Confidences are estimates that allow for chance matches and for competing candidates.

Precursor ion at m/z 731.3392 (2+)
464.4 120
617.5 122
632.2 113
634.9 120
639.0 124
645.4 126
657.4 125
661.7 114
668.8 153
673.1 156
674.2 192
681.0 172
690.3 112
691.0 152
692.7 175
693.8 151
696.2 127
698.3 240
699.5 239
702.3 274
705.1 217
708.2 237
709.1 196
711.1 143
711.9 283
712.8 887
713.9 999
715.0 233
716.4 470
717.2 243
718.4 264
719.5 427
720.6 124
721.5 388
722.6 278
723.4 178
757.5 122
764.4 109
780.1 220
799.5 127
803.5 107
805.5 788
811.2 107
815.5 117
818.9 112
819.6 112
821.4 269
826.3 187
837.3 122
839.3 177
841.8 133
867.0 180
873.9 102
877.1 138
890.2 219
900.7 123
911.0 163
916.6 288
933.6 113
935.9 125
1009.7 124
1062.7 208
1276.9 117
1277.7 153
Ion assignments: 464.4 -> y4 | 708.2 -> y6 | 805.5 -> y7 | 933.6 -> y8 | 639.0 -> y11++ | 657.4 -> b6
Hits:
1. GKVDEQPEDESTK (99%)
Mods: none; Chemical formula: C59H96N16O27; Explained intensity: 11%; Bonds covered: 5 of 12; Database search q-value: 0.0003; Precursor neutral mass: 1460.664 Da

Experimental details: Species of origin: Selaginella moellendorffii. Experimental condition: run type: fraction series; material: green tissue; extract: native protein extract, size exclusion chromatography; fraction: SEC fraction 06. Digestion of the proteins employed trypsin. The peptides were measured on Orbitrap Fusion Lumos. Fragment tolerance: 0.5 m/z.